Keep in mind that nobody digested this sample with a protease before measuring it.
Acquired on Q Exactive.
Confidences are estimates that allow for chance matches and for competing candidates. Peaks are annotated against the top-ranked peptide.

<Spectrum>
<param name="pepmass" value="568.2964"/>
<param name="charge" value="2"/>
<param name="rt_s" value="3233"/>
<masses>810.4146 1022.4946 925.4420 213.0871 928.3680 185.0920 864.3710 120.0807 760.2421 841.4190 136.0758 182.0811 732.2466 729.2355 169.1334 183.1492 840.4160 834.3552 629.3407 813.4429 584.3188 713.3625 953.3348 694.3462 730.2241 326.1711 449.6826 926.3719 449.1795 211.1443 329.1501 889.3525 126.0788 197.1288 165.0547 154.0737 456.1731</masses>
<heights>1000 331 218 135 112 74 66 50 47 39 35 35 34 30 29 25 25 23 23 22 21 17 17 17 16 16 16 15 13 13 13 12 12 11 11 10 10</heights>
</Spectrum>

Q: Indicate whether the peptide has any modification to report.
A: No modification to report.

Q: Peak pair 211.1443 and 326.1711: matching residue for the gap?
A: Taking the difference yields 115.0268, in agreement with aspartate (D), residue mass 115.0269.

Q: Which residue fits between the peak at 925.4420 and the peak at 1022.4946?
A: Between the peaks lies a gap of 97.0526, matching proline (P), for which the residue mass is 97.0528.

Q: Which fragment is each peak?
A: imm F (120.08); imm Y (136.08); y1 (182.08); a2 (183.15); PD-CO internal (185.09); b2 (211.14); PD internal (213.09); b3 (326.17); y2 (329.15); y4 (584.32); PERVF internal (629.34); y5 (713.36); y6 (810.41); y7 (925.44); y8 (1022.49)

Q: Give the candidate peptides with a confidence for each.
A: IPDPERVFY
Confidence in the match: secure, 99%

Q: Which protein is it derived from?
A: Protein RRP5 homolog (PDCD11, Q14690), residues 579 to 587.

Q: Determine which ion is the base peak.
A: The ion y6 accounts for m/z 810.4146: the last 6 residues (PERVFY), charge 1+.